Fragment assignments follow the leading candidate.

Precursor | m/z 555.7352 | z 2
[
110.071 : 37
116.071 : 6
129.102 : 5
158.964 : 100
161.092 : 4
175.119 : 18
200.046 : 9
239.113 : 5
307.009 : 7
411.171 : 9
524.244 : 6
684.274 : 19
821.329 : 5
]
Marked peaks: immonium H at 110.071; y5 at 684.274; y1 at 175.119; b7(2+) at 411.171; y4 at 524.244; b7 at 821.329; int TH at 239.113; a2 at 161.092
Leading candidate: TSTHC[+57.0215]AYDR, almost certain, 99%
Mods: carbamidomethylation on C5; Elemental formula: C44H67N15O17S; Theoretical neutral mass: 1109.4560 Da; Explained intensity: 45%; Cleavages seen: 4 of 8; Source protein: Deoxyribonuclease-1 (Dnase1, P21704)

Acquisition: The material is from Rattus norvegicus. The sample was digested using trypsin.